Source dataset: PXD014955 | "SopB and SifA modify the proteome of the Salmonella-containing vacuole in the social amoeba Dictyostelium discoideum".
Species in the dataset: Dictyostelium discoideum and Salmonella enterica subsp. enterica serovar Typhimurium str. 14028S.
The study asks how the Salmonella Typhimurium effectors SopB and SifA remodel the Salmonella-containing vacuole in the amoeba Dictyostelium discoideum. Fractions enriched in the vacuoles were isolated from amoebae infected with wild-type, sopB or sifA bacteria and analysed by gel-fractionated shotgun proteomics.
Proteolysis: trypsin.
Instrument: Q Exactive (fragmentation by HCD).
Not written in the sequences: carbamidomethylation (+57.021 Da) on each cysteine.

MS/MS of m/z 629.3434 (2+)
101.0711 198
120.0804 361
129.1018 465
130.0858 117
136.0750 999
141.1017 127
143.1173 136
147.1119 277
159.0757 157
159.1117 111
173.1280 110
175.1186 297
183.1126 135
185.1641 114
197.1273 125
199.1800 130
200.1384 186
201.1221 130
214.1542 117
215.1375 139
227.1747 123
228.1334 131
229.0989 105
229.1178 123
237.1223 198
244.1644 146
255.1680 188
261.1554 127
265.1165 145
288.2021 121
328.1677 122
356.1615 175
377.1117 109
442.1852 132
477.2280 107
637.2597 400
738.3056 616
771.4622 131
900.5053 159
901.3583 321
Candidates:
1) TGAQEIEQLIR (0.90)
Chemical formula: C53H92N16O19
Monoisotopic mass: 1256.6725 Da
Share of listed intensity explained: 13%
Backbone bonds with an ion: 5 of 10
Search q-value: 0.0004
Source protein: Vacuolar protein 14 C-terminal Fig4-binding domain-containing protein (DDB_G0289233, Q54HT3)
Taxon: Dictyostelium discoideum
Marked peaks: 175.12 is y1, 101.07 is imm Q, 900.51 is y7, 159.08 is b2, 771.46 is y6, 288.20 is y2